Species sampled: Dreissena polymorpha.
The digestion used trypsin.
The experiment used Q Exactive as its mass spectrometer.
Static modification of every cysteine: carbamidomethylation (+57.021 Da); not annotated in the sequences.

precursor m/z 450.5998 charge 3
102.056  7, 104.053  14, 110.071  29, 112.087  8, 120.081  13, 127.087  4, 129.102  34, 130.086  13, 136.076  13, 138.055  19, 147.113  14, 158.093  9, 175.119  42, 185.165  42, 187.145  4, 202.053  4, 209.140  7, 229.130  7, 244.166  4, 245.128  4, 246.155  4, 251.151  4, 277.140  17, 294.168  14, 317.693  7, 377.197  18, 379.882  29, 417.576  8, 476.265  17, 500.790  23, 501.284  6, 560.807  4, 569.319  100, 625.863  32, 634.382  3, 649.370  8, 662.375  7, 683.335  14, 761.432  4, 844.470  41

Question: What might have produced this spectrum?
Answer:
- VLHRPTGLVMAR [99%]

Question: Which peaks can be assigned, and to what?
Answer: y1 at 175.119, y2 at 246.155, y3 at 377.197, y4 at 476.265, y8 at 844.470, y9^2 at 500.790, y10^2 at 569.319, y10^3 at 379.882, y11^2 at 625.863, y11^3 at 417.576, y1-NH3 at 158.093, y2-NH3 at 229.130, y10-NH3^2 at 560.807, a2 at 185.165, internal LH at 251.151, internal HR at 294.168, immonium M at 104.053, immonium H at 110.071, immonium R-NH3 at 112.087